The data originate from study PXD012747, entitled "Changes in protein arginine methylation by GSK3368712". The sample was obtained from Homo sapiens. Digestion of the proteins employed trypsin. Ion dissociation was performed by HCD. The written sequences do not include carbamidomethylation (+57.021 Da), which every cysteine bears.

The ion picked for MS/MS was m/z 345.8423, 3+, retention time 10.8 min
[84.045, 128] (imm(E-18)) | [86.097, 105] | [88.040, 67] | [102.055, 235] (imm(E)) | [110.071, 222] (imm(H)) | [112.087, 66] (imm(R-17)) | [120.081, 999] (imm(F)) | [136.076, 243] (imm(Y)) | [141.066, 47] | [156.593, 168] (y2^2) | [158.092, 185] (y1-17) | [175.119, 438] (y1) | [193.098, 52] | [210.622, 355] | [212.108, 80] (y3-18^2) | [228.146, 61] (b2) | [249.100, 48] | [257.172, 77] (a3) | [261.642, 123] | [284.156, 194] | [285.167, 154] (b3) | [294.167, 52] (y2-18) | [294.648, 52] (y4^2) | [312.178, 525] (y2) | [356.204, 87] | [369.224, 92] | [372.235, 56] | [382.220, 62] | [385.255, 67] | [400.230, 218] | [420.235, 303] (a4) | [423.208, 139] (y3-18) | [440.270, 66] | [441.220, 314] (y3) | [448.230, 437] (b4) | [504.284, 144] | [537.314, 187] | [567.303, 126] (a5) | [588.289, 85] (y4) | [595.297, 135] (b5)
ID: GR[+14.0157]GYFEHR - 0.99
Calculated monoisotopic mass: 1034.5046 Da
Mass error: +0.4 ppm
Matched intensity: 73%
Bonds covered: 6 of 7
From protein: Heterogeneous nuclear ribonucleoprotein U-like protein 1 (HNRNPUL1, Q9BUJ2)
Location: 180-187
Organism: Homo sapiens
Observed mass: 1034.505 Da